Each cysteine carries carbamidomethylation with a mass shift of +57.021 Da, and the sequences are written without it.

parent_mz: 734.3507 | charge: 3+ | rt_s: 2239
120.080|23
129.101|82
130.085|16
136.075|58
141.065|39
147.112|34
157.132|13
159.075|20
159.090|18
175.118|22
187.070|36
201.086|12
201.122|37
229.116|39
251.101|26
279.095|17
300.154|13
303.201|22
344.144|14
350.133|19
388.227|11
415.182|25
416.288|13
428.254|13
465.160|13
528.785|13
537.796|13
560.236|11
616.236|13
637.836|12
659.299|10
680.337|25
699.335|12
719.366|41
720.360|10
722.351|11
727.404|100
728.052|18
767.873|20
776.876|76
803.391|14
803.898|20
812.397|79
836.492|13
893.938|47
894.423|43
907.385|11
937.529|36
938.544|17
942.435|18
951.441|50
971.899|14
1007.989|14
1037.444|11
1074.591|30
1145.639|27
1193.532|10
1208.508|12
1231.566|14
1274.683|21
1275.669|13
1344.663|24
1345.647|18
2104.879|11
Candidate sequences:
* ADIDYAN[+0.9840]YEAHTTYGVIGVK (near certain)
PTMs: deamidation on N7 | Formula: C99H145N23O34 | Precursor mass error: -1.0 ppm | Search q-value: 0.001
Assigned peaks: 147.112 -> y1 +K | 303.201 -> y3 +GV | 416.288 -> y4 +I | 836.492 -> y8 | 937.529 -> y9 +T | 1074.591 -> y10 +H | 537.796 -> y10++ | 1145.639 -> y11 +A | 1274.683 -> y12 +E | 637.836 -> y12++ | 719.366 -> y13++ +Y | 776.876 -> y14++ +N[+0.9840] | 812.397 -> y15++ +A | 893.938 -> y16++ +Y | 951.441 -> y17++ +D | 1007.989 -> y18++ +I | 187.070 -> b2 +AD | 300.154 -> b3 +I | 415.182 -> b4 +D | 129.101 -> y1-H2O | 130.085 -> y1-NH3 | 528.785 -> y10-H2O++ | 767.873 -> y14-H2O++ | 803.391 -> y15-H2O++ | 803.898 -> y15-NH3++ | 942.435 -> y17-H2O++ | 560.236 -> b5-H2O | 159.075 -> a2 | 201.086 -> int. EA | 201.122 -> int. DI-CO | 229.116 -> int. DI | 251.101 -> int. DY-CO | 279.095 -> int. DY | 344.144 -> int. DID | 350.133 -> int. DYA | 465.160 -> int. DYAN[+0.9840] | 136.075 -> Imm-Y

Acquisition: Enzyme: trypsin. The spectra come from Orbitrap Exploris 480, and fragmentation was by HCD.